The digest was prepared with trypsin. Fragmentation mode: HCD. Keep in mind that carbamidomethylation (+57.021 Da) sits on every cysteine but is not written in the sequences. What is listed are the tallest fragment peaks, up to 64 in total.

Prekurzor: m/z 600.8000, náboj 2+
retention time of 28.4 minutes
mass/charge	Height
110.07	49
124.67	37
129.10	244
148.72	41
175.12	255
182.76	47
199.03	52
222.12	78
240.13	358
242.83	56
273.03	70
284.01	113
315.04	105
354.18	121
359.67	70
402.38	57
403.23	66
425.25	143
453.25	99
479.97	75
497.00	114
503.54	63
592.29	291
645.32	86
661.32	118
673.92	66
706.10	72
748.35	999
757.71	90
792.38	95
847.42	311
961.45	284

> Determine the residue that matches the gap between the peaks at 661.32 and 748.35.
gap=87.03; residue=serine (S); residue mass=87.03

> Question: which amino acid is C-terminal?
Residue: arginine (R).

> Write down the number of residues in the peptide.
10 residues in total.

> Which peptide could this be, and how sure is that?
(-17.03)-QKNVSEELDR 99%

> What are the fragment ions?
175.12,y1
222.12,b2-H2O
240.13,b2
354.18,b3
403.23,y3
425.25,a4
453.25,b4
592.29,parent-NH3(2+)
661.32,y5
748.35,y6
847.42,y7
961.45,y8

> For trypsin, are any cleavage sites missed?
1: after K2.